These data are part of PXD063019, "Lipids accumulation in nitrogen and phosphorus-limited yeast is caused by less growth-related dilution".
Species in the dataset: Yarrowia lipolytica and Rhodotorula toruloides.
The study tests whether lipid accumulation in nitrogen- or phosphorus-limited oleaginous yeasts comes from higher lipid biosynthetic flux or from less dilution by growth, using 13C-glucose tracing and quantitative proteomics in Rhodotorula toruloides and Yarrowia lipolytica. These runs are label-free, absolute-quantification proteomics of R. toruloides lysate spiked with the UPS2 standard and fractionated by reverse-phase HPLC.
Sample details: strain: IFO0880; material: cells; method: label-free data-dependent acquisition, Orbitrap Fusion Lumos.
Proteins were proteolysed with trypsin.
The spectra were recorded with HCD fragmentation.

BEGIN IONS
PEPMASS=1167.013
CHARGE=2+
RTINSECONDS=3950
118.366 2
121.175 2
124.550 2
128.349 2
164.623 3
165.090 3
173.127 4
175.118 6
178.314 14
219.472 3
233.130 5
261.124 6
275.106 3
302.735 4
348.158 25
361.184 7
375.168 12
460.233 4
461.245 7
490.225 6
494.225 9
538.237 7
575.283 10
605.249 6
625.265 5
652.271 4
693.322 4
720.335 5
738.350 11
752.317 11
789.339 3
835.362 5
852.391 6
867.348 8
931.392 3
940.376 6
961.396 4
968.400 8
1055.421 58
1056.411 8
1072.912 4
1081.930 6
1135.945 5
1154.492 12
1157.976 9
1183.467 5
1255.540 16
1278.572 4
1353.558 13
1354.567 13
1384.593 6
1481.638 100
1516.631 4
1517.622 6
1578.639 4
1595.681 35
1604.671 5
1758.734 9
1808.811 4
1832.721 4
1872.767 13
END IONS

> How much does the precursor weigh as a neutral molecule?
With 1.00728 as the proton mass, (m/z − 1.00728) × 2 = 2332.011 Da.

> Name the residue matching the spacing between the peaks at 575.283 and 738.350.
A gap of 163.067 fits tyrosine (Y), residue mass 163.063.

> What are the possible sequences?
TVM[Oxidation]INYNPETVSTDFDEADR 0.99

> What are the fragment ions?
1481.638 y13; 1055.421 y9; 1595.681 y14; 348.158 b3; 1255.540 y11; 1872.767 y16; 375.168 int. M[Oxidation]IN; 1154.492 y10; 738.350 b6; 752.317 y6; 575.283 b5; 1758.734 y15; 968.400 y8; 867.348 y7; 361.184 y3; 461.245 b4; 490.225 y4; 175.118 y1; 261.124 int. M[Oxidation]I; 605.249 y5; 1384.593 y12; 852.391 b7; 233.130 int. M[Oxidation]I-CO; 835.362 b7-NH3; 720.335 b6-H2O; 1578.639 y14-NH3; 173.127 a2; 789.339 y14-H2O++
Probably co-isolated: GIGDGTC[Nethylmaleimide]SYGLQDGEEMSMEK (2+, m/z 1166.47): 494.225 y4; 625.265 y5; 940.376 y8; 1353.558 y12; 1516.631 y13